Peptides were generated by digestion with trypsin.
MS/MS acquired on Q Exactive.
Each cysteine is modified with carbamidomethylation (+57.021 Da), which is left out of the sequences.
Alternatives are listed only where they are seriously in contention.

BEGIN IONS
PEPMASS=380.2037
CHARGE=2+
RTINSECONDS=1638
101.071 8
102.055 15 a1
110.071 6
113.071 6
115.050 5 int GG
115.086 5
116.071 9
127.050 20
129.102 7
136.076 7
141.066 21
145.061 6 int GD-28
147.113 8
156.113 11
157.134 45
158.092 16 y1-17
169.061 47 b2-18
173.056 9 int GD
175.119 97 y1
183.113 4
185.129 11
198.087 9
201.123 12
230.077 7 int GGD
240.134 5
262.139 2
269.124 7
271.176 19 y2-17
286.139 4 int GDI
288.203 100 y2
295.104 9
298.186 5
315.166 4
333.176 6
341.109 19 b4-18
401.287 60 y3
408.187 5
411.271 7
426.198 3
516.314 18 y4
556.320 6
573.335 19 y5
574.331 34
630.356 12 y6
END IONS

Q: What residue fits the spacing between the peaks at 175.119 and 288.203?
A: The spacing comes out at 113.084. That corresponds to leucine or isoleucine (L/I), residue mass 113.084.

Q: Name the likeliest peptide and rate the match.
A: {"EGGDILR": 0.99}

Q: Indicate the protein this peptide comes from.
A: Ribulose bisphosphate carboxylase large chain (cbbL, Q31NB3), residues 437 to 443.

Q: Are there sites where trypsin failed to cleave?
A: No missed sites.

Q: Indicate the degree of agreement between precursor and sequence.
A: The theoretical value, m/z 380.2034, yields a relative error of +0.8 ppm.